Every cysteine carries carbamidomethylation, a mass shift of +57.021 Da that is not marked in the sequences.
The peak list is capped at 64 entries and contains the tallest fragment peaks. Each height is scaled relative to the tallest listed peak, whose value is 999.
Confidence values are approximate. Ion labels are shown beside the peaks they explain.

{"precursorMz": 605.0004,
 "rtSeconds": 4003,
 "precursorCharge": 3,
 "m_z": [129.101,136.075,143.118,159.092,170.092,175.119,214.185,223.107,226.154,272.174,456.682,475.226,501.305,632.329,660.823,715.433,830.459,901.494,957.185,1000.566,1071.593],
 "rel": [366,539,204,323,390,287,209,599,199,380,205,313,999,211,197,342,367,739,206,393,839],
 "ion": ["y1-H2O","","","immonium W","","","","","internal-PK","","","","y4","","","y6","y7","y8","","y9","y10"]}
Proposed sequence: GGTGGIWIAVADTLPKEK
Posterior probability: 90%
Alternatives: -
Backbone bonds with an ion: 6 of 17 | Protein match: Amine oxidase domain-containing protein (ASPBRDRAFT_38309, A0A1L9UWC2) | Location: 238-255 | Protein's organism: Aspergillus brasiliensis | Residues the ladder does not order: G1-I8, T13-L14, P15-K18

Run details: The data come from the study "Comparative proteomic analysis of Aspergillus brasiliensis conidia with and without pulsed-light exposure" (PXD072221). Sample organism: Aspergillus brasiliensis CBS 101740. Sample conditions: strain: CBS 101740; material: conidia; treatment: untreated control; dose: 0 J/cm2. Digestion: trypsin. These spectra were measured on Q Exactive HF.